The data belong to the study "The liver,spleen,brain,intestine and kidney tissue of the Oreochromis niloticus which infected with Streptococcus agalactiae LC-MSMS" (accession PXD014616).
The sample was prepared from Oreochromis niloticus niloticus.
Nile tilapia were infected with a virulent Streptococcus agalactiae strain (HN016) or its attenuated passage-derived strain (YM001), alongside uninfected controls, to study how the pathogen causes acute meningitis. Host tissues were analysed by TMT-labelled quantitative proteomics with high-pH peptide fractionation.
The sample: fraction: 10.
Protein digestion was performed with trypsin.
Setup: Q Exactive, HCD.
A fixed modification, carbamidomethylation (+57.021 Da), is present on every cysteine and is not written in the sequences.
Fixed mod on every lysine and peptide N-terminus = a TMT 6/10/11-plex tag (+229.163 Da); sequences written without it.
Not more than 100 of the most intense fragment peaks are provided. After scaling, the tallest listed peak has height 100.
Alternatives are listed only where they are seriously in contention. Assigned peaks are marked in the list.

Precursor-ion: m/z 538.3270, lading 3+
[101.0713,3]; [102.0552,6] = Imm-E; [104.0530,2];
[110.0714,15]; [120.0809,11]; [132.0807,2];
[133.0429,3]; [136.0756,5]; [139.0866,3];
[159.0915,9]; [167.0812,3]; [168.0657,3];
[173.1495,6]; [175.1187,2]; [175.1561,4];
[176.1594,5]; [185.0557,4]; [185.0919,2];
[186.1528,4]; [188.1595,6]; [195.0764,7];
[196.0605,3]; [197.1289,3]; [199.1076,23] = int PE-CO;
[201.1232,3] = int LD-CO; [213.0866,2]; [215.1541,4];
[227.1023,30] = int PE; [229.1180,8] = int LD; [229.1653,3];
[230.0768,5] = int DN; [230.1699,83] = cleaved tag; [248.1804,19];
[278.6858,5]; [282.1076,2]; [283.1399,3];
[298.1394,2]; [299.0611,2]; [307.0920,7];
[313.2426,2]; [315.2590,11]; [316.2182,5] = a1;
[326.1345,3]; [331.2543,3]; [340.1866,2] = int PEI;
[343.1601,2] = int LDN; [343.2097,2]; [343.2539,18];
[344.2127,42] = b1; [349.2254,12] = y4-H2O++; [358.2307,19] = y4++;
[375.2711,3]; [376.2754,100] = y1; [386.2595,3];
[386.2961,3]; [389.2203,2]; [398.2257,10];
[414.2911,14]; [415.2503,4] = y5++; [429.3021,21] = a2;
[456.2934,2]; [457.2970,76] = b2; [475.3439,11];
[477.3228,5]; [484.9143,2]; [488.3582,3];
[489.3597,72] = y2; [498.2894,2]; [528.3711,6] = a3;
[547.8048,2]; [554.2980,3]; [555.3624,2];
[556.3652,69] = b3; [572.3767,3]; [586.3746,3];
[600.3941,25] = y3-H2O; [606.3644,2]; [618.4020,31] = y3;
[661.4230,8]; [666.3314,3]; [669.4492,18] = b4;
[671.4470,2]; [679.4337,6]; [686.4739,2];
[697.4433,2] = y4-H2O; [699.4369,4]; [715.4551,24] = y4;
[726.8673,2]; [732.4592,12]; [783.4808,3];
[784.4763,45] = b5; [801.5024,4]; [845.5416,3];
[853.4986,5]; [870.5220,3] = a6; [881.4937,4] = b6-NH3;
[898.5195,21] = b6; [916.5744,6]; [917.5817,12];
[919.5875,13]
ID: NIVLDNPEIK 99%
Chemical formula: C67[13C]8H127N15[15N]2O21 | Monoisotopic mass: 1611.9602 Da | Error: -0.6 ppm | Matched intensity: 68% | Bond coverage: 9 of 9 | From protein: Protein-glutamine gamma-glutamyltransferase 2 (TGM2, A0A669BIR4) | Position in protein: 580-589 | Taxon: Oreochromis niloticus | Precursor neutral mass: 1611.959 Da | Order taken from the database: none